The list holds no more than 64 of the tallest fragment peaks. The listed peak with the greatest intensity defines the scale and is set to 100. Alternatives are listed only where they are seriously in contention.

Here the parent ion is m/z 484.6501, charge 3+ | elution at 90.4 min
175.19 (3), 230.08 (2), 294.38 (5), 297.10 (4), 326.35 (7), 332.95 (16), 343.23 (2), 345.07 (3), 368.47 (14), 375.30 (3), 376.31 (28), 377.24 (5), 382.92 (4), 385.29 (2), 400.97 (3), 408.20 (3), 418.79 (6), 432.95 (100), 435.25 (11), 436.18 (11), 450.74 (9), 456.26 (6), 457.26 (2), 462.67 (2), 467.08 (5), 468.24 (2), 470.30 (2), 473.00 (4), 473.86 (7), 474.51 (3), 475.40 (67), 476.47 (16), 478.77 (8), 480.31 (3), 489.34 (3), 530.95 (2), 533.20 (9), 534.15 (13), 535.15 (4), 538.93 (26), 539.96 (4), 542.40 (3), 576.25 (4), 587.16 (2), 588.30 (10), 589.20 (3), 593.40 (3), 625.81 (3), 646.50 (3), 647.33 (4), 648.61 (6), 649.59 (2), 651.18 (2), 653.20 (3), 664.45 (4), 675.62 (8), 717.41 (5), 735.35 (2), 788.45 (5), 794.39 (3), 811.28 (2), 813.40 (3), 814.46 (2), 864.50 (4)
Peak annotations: y1 at 376.31, y2 at 475.40, y3 at 588.30, y5 at 788.45, b1 at 343.23, b2 at 480.31, b3 at 593.40, b4 at 664.45, b4(2+) at 332.95, b5 at 735.35, b5(2+) at 368.47, b6 at 864.50, b6(2+) at 432.95, b8(2+) at 538.93, precursor-H2O(3+) at 478.77, y1 13C at 377.24, y2 13C at 476.47, y3 13C at 589.20
Likeliest peptide: (tmt)-IHLAAEIVK(tmt), probability 99%
Modified residues: a TMT 6/10/11-plex tag on the N-terminus and a TMT 6/10/11-plex tag on K9
Formula: C62[13C]8H120N14[15N]2O16
Precursor mass error: +0.5 ppm
Intensity explained: 61%
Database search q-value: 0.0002
Protein: Choline transporter-like protein (PAPYR_9666, A0ABQ8U7T5)
Residues: 309-317
Taxon: Paratrimastix pyriformis
Neutral mass: 1450.928 Da

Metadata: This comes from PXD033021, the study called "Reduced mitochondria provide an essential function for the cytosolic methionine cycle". Taxonomy: Paratrimastix pyriformis. Enzymatic digestion was performed using trypsin. The fragmentation method was CID, and the measurements were made on Orbitrap Fusion. Low-resolution MS/MS; allow 0.5 m/z on fragment masses.